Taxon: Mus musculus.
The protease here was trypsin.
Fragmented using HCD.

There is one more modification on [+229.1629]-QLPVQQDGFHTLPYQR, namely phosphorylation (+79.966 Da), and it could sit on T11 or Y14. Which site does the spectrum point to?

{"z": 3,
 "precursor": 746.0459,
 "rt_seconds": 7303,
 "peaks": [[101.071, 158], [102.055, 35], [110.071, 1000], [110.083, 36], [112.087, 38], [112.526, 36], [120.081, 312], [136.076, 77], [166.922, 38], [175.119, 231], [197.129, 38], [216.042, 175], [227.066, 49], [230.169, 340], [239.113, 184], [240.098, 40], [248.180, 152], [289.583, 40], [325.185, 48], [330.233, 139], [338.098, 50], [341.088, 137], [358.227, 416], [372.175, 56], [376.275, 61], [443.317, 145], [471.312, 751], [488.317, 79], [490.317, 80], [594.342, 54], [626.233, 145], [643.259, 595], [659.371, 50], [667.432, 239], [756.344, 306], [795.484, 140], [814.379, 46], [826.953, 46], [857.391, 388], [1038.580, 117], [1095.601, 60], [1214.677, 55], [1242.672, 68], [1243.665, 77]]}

Site: Y14. Peptide: [+229.1629]-QLPVQQDGFHTLPY[+79.9663]QR. Take y4 at 643.259 and y5 at 756.344: this evidence fits Y14 and not T11.

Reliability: 0.99
Identified fragments: y1 = 175.119, y4 = 643.259, y5 = 756.344, y6 = 857.391, b1 = 358.227, b2 = 471.312, b4 = 667.432, b5 = 795.484, b7 = 1038.580, b8 = 1095.601, b9 = 1242.672, y4-NH3 = 626.233, a1 = 330.233, a2 = 443.317, a9 = 1214.677, PV internal = 197.129, HT internal = 239.113, PVQ internal = 325.185, PY[+79.9663] internal = 341.088, Imm-Q = 101.071, Imm-H = 110.071, Imm-R-NH3 = 112.087, Imm-F = 120.081, Imm-Y = 136.076, Imm-Y(ph) = 216.042, intact tag = 230.169, b9 isotope = 1243.665